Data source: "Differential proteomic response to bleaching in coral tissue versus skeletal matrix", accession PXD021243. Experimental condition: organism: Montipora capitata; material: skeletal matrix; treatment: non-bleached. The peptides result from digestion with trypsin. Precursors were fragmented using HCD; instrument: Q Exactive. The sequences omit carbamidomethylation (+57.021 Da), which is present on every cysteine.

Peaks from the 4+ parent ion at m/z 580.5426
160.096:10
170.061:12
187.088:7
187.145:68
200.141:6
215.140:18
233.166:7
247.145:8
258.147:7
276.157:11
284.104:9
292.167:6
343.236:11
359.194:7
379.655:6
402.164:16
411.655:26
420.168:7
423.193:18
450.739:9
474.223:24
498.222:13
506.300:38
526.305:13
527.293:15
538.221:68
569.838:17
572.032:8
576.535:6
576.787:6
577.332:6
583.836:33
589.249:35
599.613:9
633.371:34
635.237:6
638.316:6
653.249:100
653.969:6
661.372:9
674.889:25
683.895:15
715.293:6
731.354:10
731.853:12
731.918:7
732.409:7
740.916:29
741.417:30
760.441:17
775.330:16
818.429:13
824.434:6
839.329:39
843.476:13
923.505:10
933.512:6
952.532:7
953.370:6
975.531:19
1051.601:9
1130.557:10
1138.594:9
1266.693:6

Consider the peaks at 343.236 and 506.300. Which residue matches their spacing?
A residue mass of 163.063, that of tyrosine (Y), matches the observed gap of 163.064.

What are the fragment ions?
[(276.157, "y2"), (423.193, "y3"), (538.221, "y4"), (653.249, "y5"), (839.329, "y6"), (420.168, "y6^2"), (953.370, "y7"), (215.140, "b2"), (343.236, "b3"), (506.300, "b4"), (633.371, "b11^2"), (683.895, "b12^2"), (740.916, "b13^2"), (258.147, "y2-H2O"), (359.194, "y3-CH4SO"), (474.223, "y4-CH4SO"), (589.249, "y5-CH4SO"), (635.237, "y5-H2O"), (775.330, "y6-CH4SO"), (411.655, "y6-NH3^2"), (674.889, "b12-H2O^2"), (731.918, "b13-H2O^2"), (732.409, "b13-NH3^2"), (187.145, "a2"), (292.167, "int. KY"), (741.417, "b13^2 isotope")]

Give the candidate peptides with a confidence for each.
#1 TLKYPIEHGIITNWDDM(ox)EK | very strong

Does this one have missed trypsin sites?
The chain stayed uncut after K3, which makes 1.

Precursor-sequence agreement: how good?
Theoretical m/z 580.5386; mass error +6.9 ppm.

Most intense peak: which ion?
m/z 653.249 is labelled y5, which refers to the last 5 residues (DDMEK), charge 1+.

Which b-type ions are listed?
b2, b3, b4, b11, b12 and b13.